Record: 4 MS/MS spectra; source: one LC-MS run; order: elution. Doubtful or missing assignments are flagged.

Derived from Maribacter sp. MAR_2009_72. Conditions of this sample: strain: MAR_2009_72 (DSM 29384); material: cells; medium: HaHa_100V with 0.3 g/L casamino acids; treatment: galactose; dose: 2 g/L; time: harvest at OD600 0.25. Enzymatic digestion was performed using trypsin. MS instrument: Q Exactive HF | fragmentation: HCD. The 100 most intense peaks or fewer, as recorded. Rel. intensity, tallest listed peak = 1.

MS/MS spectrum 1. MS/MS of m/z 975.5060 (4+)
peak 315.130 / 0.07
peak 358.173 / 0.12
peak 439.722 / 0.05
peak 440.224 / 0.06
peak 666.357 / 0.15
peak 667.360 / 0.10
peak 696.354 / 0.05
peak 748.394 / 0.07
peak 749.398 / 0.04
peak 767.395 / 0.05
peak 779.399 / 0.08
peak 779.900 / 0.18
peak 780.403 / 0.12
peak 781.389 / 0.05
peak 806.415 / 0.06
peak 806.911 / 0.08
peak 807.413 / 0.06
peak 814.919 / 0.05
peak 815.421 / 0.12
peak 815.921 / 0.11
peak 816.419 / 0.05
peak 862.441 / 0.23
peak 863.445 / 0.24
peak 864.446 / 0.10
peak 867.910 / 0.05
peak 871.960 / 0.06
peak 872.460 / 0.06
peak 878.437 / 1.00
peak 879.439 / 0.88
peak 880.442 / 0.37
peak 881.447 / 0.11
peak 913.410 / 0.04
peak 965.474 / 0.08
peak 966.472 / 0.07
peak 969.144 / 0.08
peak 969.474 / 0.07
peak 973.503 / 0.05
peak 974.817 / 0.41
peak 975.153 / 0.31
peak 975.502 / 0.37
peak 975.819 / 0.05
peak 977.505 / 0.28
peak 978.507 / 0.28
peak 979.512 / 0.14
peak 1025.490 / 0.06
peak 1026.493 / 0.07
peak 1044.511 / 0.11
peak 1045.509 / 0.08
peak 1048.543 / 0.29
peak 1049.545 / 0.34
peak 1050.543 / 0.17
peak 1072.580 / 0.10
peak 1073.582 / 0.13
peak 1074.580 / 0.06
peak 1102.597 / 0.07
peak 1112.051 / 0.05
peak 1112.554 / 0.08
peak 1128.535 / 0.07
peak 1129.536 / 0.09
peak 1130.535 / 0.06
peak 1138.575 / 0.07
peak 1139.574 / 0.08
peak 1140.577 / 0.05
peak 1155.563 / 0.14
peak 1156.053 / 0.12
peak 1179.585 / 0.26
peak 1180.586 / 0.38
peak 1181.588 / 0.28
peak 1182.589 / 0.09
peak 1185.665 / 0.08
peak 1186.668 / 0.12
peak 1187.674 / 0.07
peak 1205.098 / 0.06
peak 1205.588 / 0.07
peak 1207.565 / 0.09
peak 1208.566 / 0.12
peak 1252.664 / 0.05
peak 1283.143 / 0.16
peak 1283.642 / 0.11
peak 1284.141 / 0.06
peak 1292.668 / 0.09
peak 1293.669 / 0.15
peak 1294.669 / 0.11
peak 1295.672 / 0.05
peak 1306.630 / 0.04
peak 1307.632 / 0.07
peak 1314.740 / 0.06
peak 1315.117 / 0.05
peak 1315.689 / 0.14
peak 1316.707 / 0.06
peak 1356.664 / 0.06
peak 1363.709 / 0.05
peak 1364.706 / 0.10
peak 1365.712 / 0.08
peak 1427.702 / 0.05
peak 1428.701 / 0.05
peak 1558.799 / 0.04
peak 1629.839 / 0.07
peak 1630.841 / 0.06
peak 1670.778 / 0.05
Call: unassigned
Part of the spectrum fits: TFRETLNPILENEAIMAVPDQYSIR, 3+, precursor 974.17. Ions: y5 666.357, b6 748.394, y6 781.389, b7 862.441, y7 878.437, y8 977.505, y9 1048.543, b9 1072.580, y10 1179.585, b10 1185.665, y11 1292.668, y12 1363.709

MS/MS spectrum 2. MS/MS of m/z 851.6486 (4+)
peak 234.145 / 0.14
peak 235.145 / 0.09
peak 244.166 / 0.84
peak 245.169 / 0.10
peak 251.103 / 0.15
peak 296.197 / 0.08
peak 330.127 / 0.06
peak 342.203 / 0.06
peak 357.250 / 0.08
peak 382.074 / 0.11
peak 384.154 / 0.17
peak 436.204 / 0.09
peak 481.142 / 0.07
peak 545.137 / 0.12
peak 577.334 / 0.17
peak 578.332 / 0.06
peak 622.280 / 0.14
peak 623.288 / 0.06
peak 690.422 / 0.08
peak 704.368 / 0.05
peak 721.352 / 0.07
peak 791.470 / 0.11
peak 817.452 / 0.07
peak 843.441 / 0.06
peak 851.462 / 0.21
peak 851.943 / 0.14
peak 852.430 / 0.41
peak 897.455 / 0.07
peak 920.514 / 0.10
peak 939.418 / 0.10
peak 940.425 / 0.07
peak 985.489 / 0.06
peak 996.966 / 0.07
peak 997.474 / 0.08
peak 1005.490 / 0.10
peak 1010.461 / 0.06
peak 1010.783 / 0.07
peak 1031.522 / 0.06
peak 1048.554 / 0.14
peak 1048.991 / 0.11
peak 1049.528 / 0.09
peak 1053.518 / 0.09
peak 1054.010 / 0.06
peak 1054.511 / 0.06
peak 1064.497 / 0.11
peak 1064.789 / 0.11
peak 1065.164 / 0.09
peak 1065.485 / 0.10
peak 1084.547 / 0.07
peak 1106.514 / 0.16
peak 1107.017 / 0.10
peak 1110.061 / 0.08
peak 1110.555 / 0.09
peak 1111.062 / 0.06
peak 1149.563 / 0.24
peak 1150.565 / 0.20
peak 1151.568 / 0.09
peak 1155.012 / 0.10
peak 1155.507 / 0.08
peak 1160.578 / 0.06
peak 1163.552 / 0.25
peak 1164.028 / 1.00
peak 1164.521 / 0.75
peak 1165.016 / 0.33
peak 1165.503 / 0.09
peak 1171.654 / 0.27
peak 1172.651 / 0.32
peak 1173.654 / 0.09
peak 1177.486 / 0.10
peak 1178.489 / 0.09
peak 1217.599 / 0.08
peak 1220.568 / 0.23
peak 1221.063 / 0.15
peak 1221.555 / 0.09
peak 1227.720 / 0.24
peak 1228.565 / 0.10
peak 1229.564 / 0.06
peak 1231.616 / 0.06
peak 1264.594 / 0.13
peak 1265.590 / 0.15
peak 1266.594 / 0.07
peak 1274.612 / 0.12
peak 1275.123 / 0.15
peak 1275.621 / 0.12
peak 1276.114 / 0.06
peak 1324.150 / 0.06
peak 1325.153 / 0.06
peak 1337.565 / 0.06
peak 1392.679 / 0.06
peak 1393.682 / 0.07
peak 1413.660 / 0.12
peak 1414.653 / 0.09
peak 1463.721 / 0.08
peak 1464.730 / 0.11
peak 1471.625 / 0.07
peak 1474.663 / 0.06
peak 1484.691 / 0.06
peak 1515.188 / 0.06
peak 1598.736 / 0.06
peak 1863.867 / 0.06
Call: no confident match

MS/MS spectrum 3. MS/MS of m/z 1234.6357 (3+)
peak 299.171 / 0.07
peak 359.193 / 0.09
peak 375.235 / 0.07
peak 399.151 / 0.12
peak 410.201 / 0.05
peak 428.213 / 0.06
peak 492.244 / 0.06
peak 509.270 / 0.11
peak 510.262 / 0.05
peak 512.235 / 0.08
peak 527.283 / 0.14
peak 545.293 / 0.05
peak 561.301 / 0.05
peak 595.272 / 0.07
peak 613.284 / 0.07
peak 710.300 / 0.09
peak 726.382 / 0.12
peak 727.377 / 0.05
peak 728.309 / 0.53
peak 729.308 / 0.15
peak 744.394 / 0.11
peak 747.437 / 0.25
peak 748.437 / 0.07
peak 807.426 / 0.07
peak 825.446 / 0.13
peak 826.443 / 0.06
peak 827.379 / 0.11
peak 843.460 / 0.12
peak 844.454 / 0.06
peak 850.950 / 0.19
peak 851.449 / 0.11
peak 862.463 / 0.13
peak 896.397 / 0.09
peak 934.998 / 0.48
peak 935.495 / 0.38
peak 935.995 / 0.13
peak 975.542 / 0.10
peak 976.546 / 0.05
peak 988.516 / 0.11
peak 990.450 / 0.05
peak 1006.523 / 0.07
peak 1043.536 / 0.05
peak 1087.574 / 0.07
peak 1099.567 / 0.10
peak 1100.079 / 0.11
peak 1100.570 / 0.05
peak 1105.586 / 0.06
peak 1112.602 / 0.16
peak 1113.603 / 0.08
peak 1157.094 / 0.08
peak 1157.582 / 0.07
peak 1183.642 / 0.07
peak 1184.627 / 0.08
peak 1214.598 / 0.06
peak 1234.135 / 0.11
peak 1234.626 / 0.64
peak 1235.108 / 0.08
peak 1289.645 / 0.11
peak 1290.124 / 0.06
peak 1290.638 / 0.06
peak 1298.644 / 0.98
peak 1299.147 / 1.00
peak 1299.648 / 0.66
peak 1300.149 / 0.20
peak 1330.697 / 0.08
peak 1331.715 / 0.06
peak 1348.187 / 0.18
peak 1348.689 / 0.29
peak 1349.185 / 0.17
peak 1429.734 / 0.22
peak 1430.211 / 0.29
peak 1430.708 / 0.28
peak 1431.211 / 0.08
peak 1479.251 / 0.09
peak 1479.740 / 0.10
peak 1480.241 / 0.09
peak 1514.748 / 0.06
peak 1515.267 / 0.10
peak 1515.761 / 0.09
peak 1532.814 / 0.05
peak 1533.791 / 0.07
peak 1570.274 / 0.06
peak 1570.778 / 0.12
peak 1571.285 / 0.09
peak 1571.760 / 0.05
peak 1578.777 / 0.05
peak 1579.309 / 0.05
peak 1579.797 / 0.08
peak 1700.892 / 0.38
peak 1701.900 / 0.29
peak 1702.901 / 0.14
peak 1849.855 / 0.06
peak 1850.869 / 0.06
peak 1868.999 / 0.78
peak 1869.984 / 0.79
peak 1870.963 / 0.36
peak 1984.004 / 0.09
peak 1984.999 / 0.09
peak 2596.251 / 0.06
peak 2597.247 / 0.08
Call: unidentified

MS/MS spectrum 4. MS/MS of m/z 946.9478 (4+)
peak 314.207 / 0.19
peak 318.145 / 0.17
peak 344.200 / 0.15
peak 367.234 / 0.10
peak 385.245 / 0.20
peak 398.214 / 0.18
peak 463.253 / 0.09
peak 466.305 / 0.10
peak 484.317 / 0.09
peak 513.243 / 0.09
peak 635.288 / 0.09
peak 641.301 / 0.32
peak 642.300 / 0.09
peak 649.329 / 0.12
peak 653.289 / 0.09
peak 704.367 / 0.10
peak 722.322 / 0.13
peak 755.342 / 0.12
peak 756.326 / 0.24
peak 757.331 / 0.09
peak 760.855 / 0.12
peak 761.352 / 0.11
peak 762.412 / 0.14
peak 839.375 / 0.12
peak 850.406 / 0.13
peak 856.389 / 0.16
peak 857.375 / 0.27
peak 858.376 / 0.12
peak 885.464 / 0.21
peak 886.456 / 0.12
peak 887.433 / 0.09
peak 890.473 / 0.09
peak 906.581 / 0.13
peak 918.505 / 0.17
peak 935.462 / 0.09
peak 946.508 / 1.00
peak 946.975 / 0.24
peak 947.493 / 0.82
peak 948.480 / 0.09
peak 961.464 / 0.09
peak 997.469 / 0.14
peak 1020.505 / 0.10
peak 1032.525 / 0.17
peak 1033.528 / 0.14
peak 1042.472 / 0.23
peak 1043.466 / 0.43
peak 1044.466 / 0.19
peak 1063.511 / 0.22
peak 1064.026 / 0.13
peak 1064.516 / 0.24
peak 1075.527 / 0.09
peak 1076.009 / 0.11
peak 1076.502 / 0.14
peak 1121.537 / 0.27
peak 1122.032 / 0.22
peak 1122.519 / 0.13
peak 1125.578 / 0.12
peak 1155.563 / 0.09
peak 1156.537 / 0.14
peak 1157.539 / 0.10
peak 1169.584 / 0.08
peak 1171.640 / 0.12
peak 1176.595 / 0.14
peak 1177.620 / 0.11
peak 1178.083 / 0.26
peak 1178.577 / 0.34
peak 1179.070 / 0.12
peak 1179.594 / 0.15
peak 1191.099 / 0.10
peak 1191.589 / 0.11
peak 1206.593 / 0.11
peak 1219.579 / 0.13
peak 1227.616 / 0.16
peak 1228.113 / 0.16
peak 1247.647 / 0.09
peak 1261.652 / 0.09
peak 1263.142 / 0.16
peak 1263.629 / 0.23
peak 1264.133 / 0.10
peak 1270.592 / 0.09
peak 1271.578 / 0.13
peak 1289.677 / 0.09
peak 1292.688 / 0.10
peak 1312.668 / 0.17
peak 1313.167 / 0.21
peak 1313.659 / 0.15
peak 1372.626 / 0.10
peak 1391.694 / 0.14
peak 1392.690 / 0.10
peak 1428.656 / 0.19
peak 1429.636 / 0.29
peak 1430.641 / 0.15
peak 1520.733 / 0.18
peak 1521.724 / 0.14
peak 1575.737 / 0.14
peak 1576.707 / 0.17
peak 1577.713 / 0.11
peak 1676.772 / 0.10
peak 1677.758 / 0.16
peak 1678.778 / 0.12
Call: no confident match